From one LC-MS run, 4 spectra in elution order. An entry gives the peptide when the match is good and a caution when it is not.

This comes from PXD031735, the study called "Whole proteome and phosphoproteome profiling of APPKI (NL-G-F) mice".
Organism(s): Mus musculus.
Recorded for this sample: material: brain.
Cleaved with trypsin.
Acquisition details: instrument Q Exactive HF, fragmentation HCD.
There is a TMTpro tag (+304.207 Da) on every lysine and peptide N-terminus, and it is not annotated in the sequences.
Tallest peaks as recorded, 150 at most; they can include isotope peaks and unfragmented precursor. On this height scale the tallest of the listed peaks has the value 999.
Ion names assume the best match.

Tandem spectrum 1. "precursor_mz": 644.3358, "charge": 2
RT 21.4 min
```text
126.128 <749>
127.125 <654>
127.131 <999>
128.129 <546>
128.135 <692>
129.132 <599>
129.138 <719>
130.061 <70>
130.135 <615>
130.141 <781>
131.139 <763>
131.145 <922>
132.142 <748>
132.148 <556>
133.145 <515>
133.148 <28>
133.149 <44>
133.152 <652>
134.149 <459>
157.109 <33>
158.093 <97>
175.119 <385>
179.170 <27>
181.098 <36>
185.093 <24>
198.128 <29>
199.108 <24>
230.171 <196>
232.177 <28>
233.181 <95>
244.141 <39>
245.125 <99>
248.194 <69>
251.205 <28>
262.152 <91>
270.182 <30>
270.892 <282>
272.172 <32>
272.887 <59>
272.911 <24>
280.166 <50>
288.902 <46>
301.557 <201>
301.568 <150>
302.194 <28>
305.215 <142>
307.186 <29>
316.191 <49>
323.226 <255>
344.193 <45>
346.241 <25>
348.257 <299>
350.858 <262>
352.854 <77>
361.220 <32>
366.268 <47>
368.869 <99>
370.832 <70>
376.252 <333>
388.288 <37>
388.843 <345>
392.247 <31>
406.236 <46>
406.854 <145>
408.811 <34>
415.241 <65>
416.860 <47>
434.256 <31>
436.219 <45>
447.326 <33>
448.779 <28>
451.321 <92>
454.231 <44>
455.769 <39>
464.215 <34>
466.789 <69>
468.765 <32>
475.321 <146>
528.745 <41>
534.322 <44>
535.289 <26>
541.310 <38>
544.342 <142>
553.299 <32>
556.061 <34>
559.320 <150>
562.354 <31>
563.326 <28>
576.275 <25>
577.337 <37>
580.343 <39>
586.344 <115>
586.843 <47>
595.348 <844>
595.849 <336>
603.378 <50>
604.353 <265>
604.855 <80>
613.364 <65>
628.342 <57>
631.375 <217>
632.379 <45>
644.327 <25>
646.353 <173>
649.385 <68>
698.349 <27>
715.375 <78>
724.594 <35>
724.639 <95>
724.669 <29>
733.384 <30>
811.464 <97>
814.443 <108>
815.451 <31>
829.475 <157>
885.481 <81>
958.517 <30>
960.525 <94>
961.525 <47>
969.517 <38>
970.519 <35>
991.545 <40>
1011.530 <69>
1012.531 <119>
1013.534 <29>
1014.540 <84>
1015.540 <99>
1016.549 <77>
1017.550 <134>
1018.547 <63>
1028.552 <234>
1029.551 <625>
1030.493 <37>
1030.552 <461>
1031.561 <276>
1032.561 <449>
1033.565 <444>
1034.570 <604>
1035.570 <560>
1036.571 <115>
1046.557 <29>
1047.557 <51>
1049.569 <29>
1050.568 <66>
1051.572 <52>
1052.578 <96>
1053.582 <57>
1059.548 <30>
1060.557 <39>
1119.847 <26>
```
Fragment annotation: tag reporter = 127.131, tag reporter = 131.145, parent-H3PO4^2 = 595.348, tag reporter = 130.141, tag reporter = 131.139, tag reporter = 126.128, tag reporter = 132.142, tag reporter = 129.138, tag reporter = 128.135, tag reporter = 127.125, tag reporter = 133.152, tag reporter = 130.135, tag reporter = 129.132, tag reporter = 132.148, tag reporter = 128.129, tag reporter = 133.145, tag reporter = 134.149, y1 = 175.119, parent-H3PO4^2 isotope = 595.849, b1 = 376.252, a1 = 348.257, b4-H3PO4 = 631.375, y6 = 646.353, b6-H3PO4 = 829.475, y5 = 559.320, b2 = 475.321, b3-H3PO4 = 544.342, intact tag = 305.215, y8-H3PO4 = 814.443, y2-NH3 = 245.125, y1-NH3 = 158.093, y2 = 262.152, y7-H3PO4 = 715.375, y6-H2O = 628.342, y5^2 = 280.166, y3-NH3 = 344.193, b4-H3PO4 isotope = 632.379, tag reporter = 133.149, y2-H2O = 244.141, y5-H2O = 541.310, a2 = 447.326, y1-H2O = 157.109, y3 = 361.220, y8-H3PO4 isotope = 815.451, tag reporter = 133.148
Leading candidate: AVS(+79.97)SPTVSR, 0.50; else AVSS(+79.97)PTVSR, 0.45
The peaks do not settle the modification site.

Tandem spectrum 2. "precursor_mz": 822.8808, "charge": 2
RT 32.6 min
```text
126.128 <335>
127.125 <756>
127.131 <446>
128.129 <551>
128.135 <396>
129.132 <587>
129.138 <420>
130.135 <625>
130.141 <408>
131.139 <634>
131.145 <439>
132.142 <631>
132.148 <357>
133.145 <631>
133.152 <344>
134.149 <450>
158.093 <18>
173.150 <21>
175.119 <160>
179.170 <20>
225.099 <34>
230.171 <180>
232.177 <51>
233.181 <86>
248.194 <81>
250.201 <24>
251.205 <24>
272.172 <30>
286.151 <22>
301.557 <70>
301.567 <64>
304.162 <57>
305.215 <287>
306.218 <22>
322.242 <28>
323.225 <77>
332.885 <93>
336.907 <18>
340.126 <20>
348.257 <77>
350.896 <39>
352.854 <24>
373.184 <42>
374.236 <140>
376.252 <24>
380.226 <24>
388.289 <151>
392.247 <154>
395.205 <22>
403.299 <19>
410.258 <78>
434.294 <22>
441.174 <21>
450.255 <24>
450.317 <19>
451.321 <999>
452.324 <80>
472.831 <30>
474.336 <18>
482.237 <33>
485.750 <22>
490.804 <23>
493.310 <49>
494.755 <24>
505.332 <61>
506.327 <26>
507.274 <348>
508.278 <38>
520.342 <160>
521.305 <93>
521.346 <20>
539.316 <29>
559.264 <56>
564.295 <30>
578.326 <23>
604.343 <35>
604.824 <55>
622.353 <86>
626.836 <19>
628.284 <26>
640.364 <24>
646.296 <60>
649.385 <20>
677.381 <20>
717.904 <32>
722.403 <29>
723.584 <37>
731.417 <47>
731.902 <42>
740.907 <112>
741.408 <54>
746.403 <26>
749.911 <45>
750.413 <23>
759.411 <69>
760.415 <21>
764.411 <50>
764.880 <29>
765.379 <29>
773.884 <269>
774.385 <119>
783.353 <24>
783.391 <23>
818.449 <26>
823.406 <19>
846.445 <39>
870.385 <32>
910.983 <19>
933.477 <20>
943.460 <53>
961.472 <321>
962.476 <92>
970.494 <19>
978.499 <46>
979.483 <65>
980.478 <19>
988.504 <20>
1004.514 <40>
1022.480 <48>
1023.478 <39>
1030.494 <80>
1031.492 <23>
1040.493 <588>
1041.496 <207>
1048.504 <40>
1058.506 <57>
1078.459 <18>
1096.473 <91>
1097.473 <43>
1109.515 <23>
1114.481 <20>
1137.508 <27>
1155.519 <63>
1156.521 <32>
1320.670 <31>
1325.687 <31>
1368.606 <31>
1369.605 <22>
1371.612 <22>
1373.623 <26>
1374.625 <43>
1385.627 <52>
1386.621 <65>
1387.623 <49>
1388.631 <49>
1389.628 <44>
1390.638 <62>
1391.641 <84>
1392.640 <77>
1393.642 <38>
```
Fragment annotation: tag reporter = 127.125, tag reporter = 131.139, tag reporter = 133.145, tag reporter = 132.142, tag reporter = 130.135, tag reporter = 129.132, tag reporter = 128.129, tag reporter = 134.149, tag reporter = 127.131, tag reporter = 131.145, tag reporter = 129.138, tag reporter = 130.141, tag reporter = 128.135, tag reporter = 132.148, b2 = 507.274, tag reporter = 133.152, tag reporter = 126.128, intact tag = 305.215, y1 = 175.119, b1 = 392.247, b5 = 764.411, b2 isotope = 508.278, b3 = 564.295, b5-H2O = 746.403, intact tag isotope = 306.218, a4 = 649.385, b4 = 677.381, y1-NH3 = 158.093
Leading candidate: SDGISS(+79.97)VYYNR, 0.45; else SDGISSVY(+79.97)YNR, 0.30; else SDGISSVYY(+79.97)NR, 0.20
The peaks do not settle the modification site.

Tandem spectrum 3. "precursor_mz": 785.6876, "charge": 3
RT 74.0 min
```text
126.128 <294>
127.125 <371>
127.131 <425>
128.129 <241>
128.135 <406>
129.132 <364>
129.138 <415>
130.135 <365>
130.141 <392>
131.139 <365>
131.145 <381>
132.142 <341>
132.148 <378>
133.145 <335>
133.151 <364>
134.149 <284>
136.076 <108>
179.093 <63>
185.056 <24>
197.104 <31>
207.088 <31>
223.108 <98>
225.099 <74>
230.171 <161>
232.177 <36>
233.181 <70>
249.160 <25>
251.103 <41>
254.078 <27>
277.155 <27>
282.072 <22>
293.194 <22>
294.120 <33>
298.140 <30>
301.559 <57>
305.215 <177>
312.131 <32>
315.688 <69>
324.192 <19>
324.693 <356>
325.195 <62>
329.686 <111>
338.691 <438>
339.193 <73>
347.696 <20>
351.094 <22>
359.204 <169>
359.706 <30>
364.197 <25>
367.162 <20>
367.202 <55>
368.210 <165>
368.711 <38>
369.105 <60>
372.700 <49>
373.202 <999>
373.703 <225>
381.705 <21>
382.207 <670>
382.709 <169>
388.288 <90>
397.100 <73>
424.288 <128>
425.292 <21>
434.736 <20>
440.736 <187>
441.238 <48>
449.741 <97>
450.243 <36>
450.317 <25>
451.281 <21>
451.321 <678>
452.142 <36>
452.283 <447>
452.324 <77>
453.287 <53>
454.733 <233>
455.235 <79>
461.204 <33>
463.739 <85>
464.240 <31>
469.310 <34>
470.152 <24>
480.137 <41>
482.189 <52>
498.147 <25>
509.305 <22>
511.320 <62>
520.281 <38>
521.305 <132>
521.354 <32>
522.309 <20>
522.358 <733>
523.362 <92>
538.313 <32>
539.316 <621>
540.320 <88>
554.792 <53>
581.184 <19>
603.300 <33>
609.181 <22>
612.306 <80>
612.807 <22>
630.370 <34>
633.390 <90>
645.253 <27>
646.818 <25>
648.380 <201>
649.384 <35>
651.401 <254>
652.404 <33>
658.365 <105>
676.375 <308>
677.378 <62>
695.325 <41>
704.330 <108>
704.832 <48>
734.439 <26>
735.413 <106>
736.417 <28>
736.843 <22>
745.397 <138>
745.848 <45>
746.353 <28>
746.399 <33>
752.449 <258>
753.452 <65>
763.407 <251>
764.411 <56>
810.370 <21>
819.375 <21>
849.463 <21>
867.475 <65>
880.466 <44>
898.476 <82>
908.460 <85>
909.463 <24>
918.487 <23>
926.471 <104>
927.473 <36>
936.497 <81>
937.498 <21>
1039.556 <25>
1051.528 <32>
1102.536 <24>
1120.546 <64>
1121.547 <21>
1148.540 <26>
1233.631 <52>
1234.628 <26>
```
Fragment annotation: b4-H2O^2 = 373.202, y2 = 522.358, y1 = 451.321, b4^2 = 382.207, b2 = 539.316, b1 = 452.283, b3^2 = 338.691, tag reporter = 127.131, tag reporter = 129.138, tag reporter = 128.135, tag reporter = 130.141, tag reporter = 131.145, tag reporter = 132.148, tag reporter = 127.125, tag reporter = 130.135, tag reporter = 131.139, tag reporter = 133.151, tag reporter = 129.132, tag reporter = 132.142, tag reporter = 133.145, b3 = 676.375, tag reporter = 126.128, tag reporter = 134.149, y4 = 752.449, y3 = 651.401, b4 = 763.407, tag reporter = 128.129, b5-H2O^2 = 454.733, b4-H2O^2 isotope = 373.703, a3 = 648.380, intact tag = 305.215, b4^2 isotope = 382.709, b4-H2O = 745.397, b2-H2O = 521.305, a1 = 424.288, b3-H2O^2 = 329.686, imm. Y = 136.076, a4 = 735.413, b3-H2O = 658.365, b5 = 926.471, int SY-CO = 223.108, y2 isotope = 523.362, y3-H2O = 633.390, b2 isotope = 540.320, b5^2 = 463.739, b5-H2O = 908.460, a5 = 898.476, y6-H3PO4 = 936.497, b8-H3PO4^2 = 612.306, b5-H2O^2 isotope = 455.235, y1 isotope = 452.324, int SH = 225.099, b3^2 isotope = 339.193, y4 isotope = 753.452, y5 = 867.475, a2 = 511.320, b3 isotope = 677.378, b4 isotope = 764.411, b1 isotope = 453.287, b7-H3PO4^2 = 554.792, int SY = 251.103, b6^2 = 520.281, b5 isotope = 927.473, a3 isotope = 649.384, b4-H2O isotope = 746.399, y3 isotope = 652.404, int SHS-H2O = 294.120, int SHS = 312.131, y7-H3PO4 = 1051.528, b5^2 isotope = 464.240, int SH-CO = 197.104, int SH-H2O = 207.088, a4 isotope = 736.417, int YL = 277.155, y4-H2O = 734.439, int YL-CO = 249.160, b6 = 1039.556, b5-H2O isotope = 909.463, b8-H3PO4^2 isotope = 612.807, y5-H2O = 849.463, a1 isotope = 425.292, y6-H3PO4 isotope = 937.498, b2-H2O isotope = 522.309
Leading candidate: FSHSYLS(+79.97)DS(+79.97)DTEAK, 0.99
Calculated monoisotopic mass: 2354.0366 Da; Mass error: +1.9 ppm; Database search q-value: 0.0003

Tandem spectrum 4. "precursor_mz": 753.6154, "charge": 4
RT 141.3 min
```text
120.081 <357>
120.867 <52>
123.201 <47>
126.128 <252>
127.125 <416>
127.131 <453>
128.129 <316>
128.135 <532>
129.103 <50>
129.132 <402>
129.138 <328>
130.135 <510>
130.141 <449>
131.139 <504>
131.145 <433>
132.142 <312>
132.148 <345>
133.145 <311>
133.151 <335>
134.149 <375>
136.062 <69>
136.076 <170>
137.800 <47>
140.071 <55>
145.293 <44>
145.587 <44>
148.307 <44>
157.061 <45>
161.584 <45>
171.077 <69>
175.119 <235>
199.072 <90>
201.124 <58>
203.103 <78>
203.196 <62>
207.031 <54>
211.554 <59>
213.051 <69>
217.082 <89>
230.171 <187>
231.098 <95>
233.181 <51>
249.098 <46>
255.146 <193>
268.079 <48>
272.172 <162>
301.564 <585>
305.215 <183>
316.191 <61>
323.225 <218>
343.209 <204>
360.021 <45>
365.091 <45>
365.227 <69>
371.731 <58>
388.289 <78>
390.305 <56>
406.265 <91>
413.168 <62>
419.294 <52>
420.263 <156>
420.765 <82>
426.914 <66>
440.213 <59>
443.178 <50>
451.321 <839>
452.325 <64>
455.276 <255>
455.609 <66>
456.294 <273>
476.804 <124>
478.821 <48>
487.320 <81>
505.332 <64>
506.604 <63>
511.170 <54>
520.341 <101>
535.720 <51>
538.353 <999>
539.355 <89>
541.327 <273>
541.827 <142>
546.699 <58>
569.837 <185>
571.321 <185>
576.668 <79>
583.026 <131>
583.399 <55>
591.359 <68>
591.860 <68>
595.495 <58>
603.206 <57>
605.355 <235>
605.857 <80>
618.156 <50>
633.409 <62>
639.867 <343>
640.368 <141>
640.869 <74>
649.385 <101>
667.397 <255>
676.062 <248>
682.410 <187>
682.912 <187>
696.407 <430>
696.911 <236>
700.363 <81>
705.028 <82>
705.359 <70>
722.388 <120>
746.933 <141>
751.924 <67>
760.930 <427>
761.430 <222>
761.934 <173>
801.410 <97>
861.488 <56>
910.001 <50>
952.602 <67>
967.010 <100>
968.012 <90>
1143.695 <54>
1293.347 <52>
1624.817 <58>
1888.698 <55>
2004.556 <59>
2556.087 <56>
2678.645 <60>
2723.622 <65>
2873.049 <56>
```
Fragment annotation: y2 = 538.353, y1 = 451.321, tag reporter = 128.135, tag reporter = 130.135, tag reporter = 131.139, tag reporter = 127.131, tag reporter = 130.141, tag reporter = 131.145, b10-H3PO4^2 = 696.407, b11-H3PO4^2 = 760.930, tag reporter = 127.125, tag reporter = 129.132, tag reporter = 134.149, tag reporter = 132.148, b9-H3PO4^2 = 639.867, tag reporter = 133.151, tag reporter = 129.138, tag reporter = 128.129, tag reporter = 132.142, tag reporter = 133.145, b6^2 = 541.327, y3 = 667.397, tag reporter = 126.128, b10-H3PO4^2 isotope = 696.911, b8^2 = 605.355, b11-H3PO4^2 isotope = 761.430, b7^2 = 569.837, intact tag = 305.215, b11-H3PO4^2 2nd isotope = 761.934, b4^2 = 420.263, b6^2 isotope = 541.827, b9-H3PO4^2 isotope = 640.368, b5^2 = 476.804, y3-H2O = 649.385, y2-H2O = 520.341, b11-NH3^2 = 801.410, y2 isotope = 539.355, b4^2 isotope = 420.765, b8^2 isotope = 605.857, b9-H3PO4^2 2nd isotope = 640.869, b5 = 952.602, y1 isotope = 452.325
Leading candidate: RQLHIEGAS(+79.97)LELS(+79.97)DDDTESK, 0.80; else RQLHIEGAS(+79.97)LELSDDDT(+79.97)ESK, 0.15
The peaks do not settle the modification site.